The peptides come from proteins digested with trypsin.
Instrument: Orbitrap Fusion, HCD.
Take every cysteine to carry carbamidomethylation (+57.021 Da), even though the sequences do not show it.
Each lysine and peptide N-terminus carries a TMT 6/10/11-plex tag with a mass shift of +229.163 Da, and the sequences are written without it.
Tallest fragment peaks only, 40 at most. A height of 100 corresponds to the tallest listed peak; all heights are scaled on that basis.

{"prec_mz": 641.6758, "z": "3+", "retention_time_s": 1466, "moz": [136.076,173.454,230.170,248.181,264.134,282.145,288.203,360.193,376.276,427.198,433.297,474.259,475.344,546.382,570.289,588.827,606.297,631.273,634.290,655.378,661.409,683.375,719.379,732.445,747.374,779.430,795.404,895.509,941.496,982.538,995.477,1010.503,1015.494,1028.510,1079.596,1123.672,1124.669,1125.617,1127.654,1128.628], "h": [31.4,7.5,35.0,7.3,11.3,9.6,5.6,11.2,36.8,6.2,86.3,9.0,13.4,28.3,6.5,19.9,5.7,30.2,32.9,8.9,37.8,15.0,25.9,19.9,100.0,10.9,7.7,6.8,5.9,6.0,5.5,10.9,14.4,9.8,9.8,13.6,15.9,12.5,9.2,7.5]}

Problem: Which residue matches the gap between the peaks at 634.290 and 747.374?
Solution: The step is 113.084; leucine or isoleucine (L/I) has residue mass 113.084 and matches it.

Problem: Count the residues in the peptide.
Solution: 13 amino acid residues.

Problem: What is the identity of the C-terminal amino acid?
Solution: That is lysine (K).

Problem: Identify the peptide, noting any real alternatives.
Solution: PM(+15.99)CIPPSYADLGK 0.95

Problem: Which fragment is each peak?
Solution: b4 at 747.374; y2 at 433.297; y4 at 661.409; y1 at 376.276; intact tag at 230.170; b3 at 634.290; immonium Y at 136.076; int. PPSYAD at 631.273; y3 at 546.382; a4 at 719.379; y9 2+ at 588.827; y5 at 732.445; b4-CH4SO at 683.375; int. PPS-H2O at 264.134; b7-H2O at 1010.503; b7 at 1028.510; y8 at 1079.596; int. PPS at 282.145; b2 at 474.259; y6 at 895.509; b3-CH4SO at 570.289; y7 at 982.538; a3 at 606.297